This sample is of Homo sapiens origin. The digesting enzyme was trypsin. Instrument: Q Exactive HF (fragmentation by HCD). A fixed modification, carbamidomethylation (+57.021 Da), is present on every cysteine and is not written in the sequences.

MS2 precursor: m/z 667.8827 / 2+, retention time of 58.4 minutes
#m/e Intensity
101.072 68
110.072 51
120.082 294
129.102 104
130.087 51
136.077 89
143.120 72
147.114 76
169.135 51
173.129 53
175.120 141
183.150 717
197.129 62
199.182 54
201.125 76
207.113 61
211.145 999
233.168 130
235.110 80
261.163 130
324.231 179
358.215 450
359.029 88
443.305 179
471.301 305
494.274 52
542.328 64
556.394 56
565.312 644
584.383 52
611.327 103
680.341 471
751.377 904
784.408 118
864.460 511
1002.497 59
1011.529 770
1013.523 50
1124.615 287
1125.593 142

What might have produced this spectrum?
LPIFIADAFTAR
Estimated probability: 99%

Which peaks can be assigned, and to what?
immonium F at 120.082, y1 at 175.120, a2 at 183.150, b2 at 211.145, int. IF at 261.163, b3 at 324.231, int. PIF at 358.215, a4 at 443.305, b4 at 471.301, y4 at 494.274, y5 at 565.312, b5 at 584.383, y6 at 680.341, y7 at 751.377, y8 at 864.460, y9 at 1011.529, y10 at 1124.615